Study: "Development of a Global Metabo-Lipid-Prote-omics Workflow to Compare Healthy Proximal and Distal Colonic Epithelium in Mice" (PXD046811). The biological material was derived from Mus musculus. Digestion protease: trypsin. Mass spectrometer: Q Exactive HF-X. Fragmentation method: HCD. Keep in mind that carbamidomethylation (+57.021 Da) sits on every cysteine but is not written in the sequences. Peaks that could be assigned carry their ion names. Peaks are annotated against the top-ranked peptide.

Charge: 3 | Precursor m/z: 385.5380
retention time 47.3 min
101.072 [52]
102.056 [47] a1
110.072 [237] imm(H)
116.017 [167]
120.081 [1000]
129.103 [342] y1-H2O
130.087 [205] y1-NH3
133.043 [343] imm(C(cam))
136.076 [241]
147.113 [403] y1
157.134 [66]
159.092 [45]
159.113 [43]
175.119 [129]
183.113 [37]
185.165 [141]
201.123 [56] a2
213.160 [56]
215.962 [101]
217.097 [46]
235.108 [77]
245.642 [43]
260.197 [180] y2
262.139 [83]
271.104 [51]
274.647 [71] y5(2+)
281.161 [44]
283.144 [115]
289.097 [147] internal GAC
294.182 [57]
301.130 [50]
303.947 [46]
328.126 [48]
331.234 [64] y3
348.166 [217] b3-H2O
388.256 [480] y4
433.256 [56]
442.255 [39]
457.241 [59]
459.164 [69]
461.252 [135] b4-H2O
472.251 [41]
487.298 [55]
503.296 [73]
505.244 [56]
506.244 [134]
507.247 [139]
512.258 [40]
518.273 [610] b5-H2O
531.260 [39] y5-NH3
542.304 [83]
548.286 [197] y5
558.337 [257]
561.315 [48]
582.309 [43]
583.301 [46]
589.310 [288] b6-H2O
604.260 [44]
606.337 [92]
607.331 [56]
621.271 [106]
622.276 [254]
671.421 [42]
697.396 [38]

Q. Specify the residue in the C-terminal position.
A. Lysine, i.e. K.

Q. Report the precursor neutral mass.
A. Evaluating 3 × (m/z − 1.00728) gives 1153.592 Da.

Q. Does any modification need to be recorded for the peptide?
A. None to report.

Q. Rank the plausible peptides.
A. EVHLGACGALK
Est. probability: 0.99

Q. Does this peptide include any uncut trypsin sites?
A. Count: 0.